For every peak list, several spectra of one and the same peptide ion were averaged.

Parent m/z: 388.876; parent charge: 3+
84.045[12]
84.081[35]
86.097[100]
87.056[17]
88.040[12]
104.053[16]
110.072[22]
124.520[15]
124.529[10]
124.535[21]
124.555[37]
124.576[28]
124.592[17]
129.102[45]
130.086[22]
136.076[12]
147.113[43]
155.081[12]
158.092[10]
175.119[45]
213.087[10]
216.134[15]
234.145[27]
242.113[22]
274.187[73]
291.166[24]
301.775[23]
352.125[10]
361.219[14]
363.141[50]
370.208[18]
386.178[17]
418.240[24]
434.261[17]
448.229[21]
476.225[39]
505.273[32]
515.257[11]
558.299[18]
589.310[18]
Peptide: E[Glu->pyro-Glu]NHIIASGSVR - firm
Chemical formula: C49H81N17O16
Theoretical neutral mass: 1163.6047 Da
Share of listed intensity explained: 49%
Protein: Nicotinate-nucleotide pyrophosphorylase [carboxylating] (nadC, P30011)
Protein positions: 187-197
Taxon: Escherichia coli
Residues whose order the peaks leave open: E1-H3
Peak assignments: 175.119 y1 | 274.187 y2 | 361.219 y3 | 418.240 y4 | 505.273 y5 | 363.141 b3 | 476.225 b4 | 589.310 b5 | 158.092 y1-NH3 | 558.299 y6-H2O | 84.045 a1 | 448.229 a4 | 86.097 imm L/I | 87.056 imm N | 110.072 imm H

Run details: Sample source (organism): Escherichia coli. Fragmentation was carried out by HCD.